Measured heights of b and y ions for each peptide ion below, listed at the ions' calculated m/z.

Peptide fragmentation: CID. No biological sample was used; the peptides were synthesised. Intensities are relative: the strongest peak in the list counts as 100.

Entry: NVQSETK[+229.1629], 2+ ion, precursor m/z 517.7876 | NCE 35
<pre>
{214.119, 16} (b(2))
{342.177, 28} (b(3))
{376.276, 40} (y(1))
{411.232, 100} (y(5)²⁺)
{429.209, 17} (b(4))
{460.766, 27} (y(6)²⁺)
{477.323, 89} (y(2))
{558.252, 29} (b(5))
{606.366, 21} (y(3))
{659.299, 23} (b(6))
{693.398, 67} (y(4))
{821.457, 36} (y(5))
</pre>

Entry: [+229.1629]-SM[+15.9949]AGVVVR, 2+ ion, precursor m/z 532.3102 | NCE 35
<pre>
{175.119, 50} (y(1))
{691.365, 50} (b(5))
{790.433, 50} (b(6))
{889.501, 100} (b(7))
</pre>

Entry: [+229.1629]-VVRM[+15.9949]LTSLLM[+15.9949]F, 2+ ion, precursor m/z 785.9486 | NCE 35
<pre>
{313.122, 10} (y(2))
{573.349, 30} (b(8)²⁺)
{629.891, 60} (b(9)²⁺)
{703.409, 100} (b(10)²⁺)
{945.575, 10} (b(6))
{1145.691, 20} (b(8))
{1258.775, 30} (b(9))
</pre>

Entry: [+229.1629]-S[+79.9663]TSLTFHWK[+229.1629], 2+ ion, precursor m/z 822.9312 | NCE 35
<pre>
{376.276, 100} (y(1))
{397.169, 13} (b(1))
{423.745, 5} (y(4)²⁺)
{474.269, 10} (y(5)²⁺)
{498.216, 3} (b(2))
{530.811, 4} (y(6)²⁺)
{542.257, 3} (b(7)²⁺)
{562.355, 49} (y(2))
{574.327, 2} (y(7)²⁺)
{585.248, 6} (b(3))
{624.851, 4} (y(8)²⁺)
{635.297, 50} (b(8)²⁺)
{698.332, 14} (b(4))
{699.414, 60} (y(3))
{799.380, 13} (b(5))
{846.482, 31} (y(4))
{946.448, 8} (b(6))
{947.530, 39} (y(5))
{1060.614, 18} (y(6))
{1083.507, 21} (b(7))
{1147.646, 23} (y(7))
{1248.694, 19} (y(8))
{1269.587, 18} (b(8))
</pre>

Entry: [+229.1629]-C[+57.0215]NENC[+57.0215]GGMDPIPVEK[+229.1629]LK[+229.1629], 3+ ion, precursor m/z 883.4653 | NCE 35
<pre>
{376.276, 7} (y(1))
{390.201, 1} (b(1))
{423.812, 5} (y(3)²⁺)
{488.334, 3} (y(4)²⁺)
{489.360, 4} (y(2))
{504.244, 2} (b(2))
{586.394, 49} (y(6)²⁺)
{633.286, 4} (b(3))
{642.936, 2} (y(7)²⁺)
{691.463, 100} (y(8)²⁺)
{747.329, 6} (b(4))
{748.976, 5} (y(9)²⁺)
{814.497, 2} (y(10)²⁺)
{843.007, 5} (y(11)²⁺)
{846.618, 5} (y(3))
{871.518, 3} (y(12)²⁺)
{907.360, 3} (b(5))
{951.533, 2} (y(13)²⁺)
{964.381, 3} (b(6))
{975.660, 6} (y(4))
{1008.555, 3} (y(14)²⁺)
{1021.403, 4} (b(7))
{1073.076, 1} (y(15)²⁺)
{1074.729, 2} (y(5))
{1080.518, 5} (b(15)²⁺)
{1130.098, 1} (y(16)²⁺)
{1137.060, 2} (b(16)²⁺)
{1152.443, 6} (b(8))
{1171.781, 33} (y(6))
{1267.470, 55} (b(9))
{1381.918, 3} (y(8))
{1477.607, 6} (b(11))
</pre>

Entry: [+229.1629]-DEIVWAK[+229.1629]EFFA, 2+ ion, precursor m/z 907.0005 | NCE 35
<pre>
{345.197, 14} (b(1))
{471.268, 1} (y(6)²⁺)
{474.240, 36} (b(2))
{513.234, 2} (y(4))
{564.308, 1} (y(7)²⁺)
{587.324, 35} (b(3))
{613.842, 3} (y(8)²⁺)
{650.887, 34} (b(7)²⁺)
{670.384, 2} (y(9)²⁺)
{686.392, 42} (b(4))
{715.408, 85} (b(8)²⁺)
{734.906, 1} (y(10)²⁺)
{788.942, 100} (b(9)²⁺)
{862.477, 89} (b(10)²⁺)
{870.492, 25} (y(5))
{872.472, 23} (b(5))
{941.529, 28} (y(6))
{943.509, 17} (b(6))
{1127.609, 45} (y(7))
{1226.677, 26} (y(8))
{1300.767, 3} (b(7))
{1339.761, 12} (y(9))
{1468.804, 11} (y(10))
</pre>

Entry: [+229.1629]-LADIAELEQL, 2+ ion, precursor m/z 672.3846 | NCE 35
<pre>
{260.160, 12} (y(2))
{343.254, 17} (b(1))
{389.203, 13} (y(3))
{414.291, 7} (b(2))
{502.287, 20} (y(4))
{529.318, 18} (b(3))
{631.330, 17} (y(5))
{642.402, 48} (b(4))
{702.367, 8} (y(6))
{713.440, 28} (b(5))
{815.451, 10} (y(7))
{842.482, 100} (b(6))
{930.478, 3} (y(8))
{955.566, 72} (b(7))
{1001.515, 3} (y(9))
{1084.609, 70} (b(8))
{1212.667, 7} (b(9))
</pre>

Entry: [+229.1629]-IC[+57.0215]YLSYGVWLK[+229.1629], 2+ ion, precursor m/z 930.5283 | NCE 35
<pre>
{343.254, 56} (b(1))
{376.276, 67} (y(1))
{416.268, 10} (y(5)²⁺)
{489.360, 55} (y(2))
{503.285, 42} (b(2))
{541.316, 3} (y(7)²⁺)
{597.858, 2} (y(8)²⁺)
{666.348, 41} (b(3))
{675.439, 100} (y(3))
{759.405, 16} (y(10)²⁺)
{774.508, 17} (y(4))
{779.432, 79} (b(4))
{831.529, 94} (y(5))
{866.464, 74} (b(5))
{994.592, 52} (y(6))
{1029.528, 45} (b(6))
{1081.624, 90} (y(7))
{1086.549, 53} (b(7))
{1185.618, 62} (b(8))
{1194.708, 42} (y(8))
{1357.772, 32} (y(9))
{1371.697, 28} (b(9))
{1484.781, 38} (b(10))
{1517.802, 52} (y(10))
</pre>

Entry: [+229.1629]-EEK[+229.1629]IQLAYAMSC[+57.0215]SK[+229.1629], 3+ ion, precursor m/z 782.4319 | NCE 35
<pre>
{359.213, 6} (b(1))
{376.276, 19} (y(1))
{423.260, 6} (b(3)²⁺)
{456.728, 1} (y(6)²⁺)
{463.308, 13} (y(2))
{479.802, 8} (b(4)²⁺)
{488.255, 9} (b(2))
{538.259, 2} (y(7)²⁺)
{543.832, 55} (b(5)²⁺)
{600.374, 50} (b(6)²⁺)
{623.338, 26} (y(3))
{630.320, 1} (y(9)²⁺)
{635.892, 98} (b(7)²⁺)
{710.370, 48} (y(4))
{717.424, 93} (b(8)²⁺)
{750.891, 56} (y(11)²⁺)
{752.942, 100} (b(9)²⁺)
{818.463, 25} (b(10)²⁺)
{841.411, 37} (y(5))
{845.513, 2} (b(3))
{861.979, 16} (b(11)²⁺)
{912.448, 34} (y(6))
{929.520, 12} (y(12)²⁺)
{941.994, 5} (b(12)²⁺)
{958.597, 3} (b(4))
{985.510, 9} (b(13)²⁺)
{994.042, 4} (y(13)²⁺)
{1075.511, 30} (y(7))
{1086.656, 9} (b(5))
{1146.548, 15} (y(8))
{1199.740, 1} (b(6))
{1259.633, 4} (y(9))
{1270.777, 5} (b(7))
{1387.691, 4} (y(10))
{1504.878, 2} (b(9))
</pre>

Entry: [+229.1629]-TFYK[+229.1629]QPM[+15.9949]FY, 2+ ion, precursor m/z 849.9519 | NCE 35
<pre>
{329.150, 13} (y(2))
{331.218, 8} (b(1))
{476.185, 3} (y(3))
{478.286, 13} (b(2))
{499.807, 18} (b(4)²⁺)
{563.837, 72} (b(5)²⁺)
{573.238, 30} (y(4))
{611.312, 2} (y(7)²⁺)
{612.363, 10} (b(6)²⁺)
{641.350, 20} (b(3))
{685.881, 63} (b(7)²⁺)
{701.296, 13} (y(5))
{759.415, 95} (b(8)²⁺)
{998.608, 30} (b(4))
{1058.554, 14} (y(6))
{1126.666, 100} (b(5))
{1221.618, 11} (y(7))
{1368.686, 12} (y(8))
</pre>

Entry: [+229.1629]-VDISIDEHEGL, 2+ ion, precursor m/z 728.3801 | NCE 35
<pre>
{318.166, 2} (y(3))
{329.239, 28} (b(1))
{444.266, 15} (b(2))
{455.225, 11} (y(4))
{557.350, 8} (b(3))
{564.264, 2} (y(10)²⁺)
{569.801, 80} (b(8)²⁺)
{584.267, 19} (y(5))
{634.322, 100} (b(9)²⁺)
{644.382, 8} (b(4))
{662.833, 65} (b(10)²⁺)
{699.294, 12} (y(6))
{757.466, 10} (b(5))
{812.378, 4} (y(7))
{872.493, 74} (b(6))
{899.411, 7} (y(8))
{1001.535, 59} (b(7))
{1012.495, 9} (y(9))
{1127.521, 18} (y(10))
{1138.594, 8} (b(8))
</pre>